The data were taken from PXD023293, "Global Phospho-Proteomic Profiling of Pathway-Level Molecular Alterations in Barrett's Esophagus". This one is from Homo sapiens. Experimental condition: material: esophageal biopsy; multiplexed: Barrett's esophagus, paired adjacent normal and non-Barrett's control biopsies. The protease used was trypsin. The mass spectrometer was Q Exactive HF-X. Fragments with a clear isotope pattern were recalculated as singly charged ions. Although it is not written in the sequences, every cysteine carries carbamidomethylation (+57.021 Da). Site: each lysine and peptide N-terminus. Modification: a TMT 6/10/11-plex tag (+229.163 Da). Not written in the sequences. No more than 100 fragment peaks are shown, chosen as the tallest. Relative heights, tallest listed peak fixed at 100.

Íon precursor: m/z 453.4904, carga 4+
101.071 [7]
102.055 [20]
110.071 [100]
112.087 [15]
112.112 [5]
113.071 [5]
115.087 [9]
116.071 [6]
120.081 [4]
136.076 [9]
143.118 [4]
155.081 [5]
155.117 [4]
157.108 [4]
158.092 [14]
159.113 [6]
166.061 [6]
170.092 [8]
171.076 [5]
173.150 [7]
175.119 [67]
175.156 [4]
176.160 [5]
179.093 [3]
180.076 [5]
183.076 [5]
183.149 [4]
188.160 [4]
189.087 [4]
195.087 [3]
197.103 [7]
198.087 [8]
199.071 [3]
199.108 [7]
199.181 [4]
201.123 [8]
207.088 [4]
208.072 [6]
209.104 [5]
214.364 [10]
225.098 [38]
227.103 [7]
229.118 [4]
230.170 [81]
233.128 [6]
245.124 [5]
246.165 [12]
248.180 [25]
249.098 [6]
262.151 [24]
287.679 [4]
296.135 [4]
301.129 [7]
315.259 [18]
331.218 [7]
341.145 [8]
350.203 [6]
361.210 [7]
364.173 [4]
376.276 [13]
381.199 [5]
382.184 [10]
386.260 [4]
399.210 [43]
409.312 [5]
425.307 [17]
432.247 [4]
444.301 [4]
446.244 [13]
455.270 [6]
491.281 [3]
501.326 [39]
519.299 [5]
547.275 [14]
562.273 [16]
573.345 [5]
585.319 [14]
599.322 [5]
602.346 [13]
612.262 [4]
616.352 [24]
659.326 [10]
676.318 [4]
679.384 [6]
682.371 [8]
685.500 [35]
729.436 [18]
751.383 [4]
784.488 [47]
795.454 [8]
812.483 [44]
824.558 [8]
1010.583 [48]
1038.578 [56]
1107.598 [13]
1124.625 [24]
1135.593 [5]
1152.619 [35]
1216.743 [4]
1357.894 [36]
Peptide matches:
1) TDRPLPENPYHSR | secure, 99%
Formula: C76[13C]4H124N23[15N]O24; Precursor error: +0.0 ppm; Explained intensity: 56%; Bond coverage: 12 of 12; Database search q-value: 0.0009; Species: Homo sapiens; Precursor neutral mass: 1809.932 Da; Residues whose order the peaks leave open: none
Fragment assignments: y1 175.119 | y2 262.151 | y3 399.210 | y4 562.273 | y5 659.326 | b1 331.218 | b2 446.244 | b3 602.346 | b4²⁺ 350.203 | b5 812.483 | b6²⁺ 455.270 | b7 1038.578 | b8 1152.619 | y1-H2O 157.108 | y1-NH3 158.092 | y2-NH3 245.124 | y3-H2O 381.199 | y3-NH3 382.184 | b3-NH3 585.319 | b4-NH3 682.371 | b5-NH3 795.454 | b8-NH3 1135.593 | a5 784.488 | a7 1010.583 | a8 1124.625 | int(PEN) 341.145 | imm. E 102.055 | imm. H 110.071 | imm. R-NH3 112.087 | imm. Y 136.076 | cleaved tag 230.170